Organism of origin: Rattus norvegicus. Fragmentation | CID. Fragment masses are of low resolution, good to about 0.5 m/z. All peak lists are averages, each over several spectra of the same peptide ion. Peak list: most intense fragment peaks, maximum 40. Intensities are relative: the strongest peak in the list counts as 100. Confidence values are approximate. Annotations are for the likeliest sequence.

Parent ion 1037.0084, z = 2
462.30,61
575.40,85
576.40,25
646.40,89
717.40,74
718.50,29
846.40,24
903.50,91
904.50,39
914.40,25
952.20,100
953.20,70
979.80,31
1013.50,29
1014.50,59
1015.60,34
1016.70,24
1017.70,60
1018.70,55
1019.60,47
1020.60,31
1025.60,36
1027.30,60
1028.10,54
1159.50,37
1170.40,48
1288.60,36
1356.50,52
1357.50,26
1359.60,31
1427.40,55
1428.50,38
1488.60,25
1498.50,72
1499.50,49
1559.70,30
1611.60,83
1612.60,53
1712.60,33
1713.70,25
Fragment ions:
462.30	y4
575.40	y5
576.40	y5 isotope
646.40	y6
717.40	y7
718.50	y7 isotope
846.40	y8
903.50	y9
904.50	y9 isotope
914.40	b9
1013.50	y10-H2O
1159.50	y11
1170.40	b11
1288.60	y12
1356.50	b13
1357.50	b13 isotope
1359.60	y13
1488.60	y14
1498.50	b15
1499.50	b15 isotope
1559.70	y15
1611.60	b16
1612.60	b16 isotope
1712.60	b17
1713.70	b17 isotope
Match: LETAVAEAEQQGEAALTDAR (prob. 0.99)
Modified residues: none
Formula: C85H141N25O35
Calculated monoisotopic mass: 2072.0022 Da
Intensity explained: 61%
Bonds covered: 12 of 19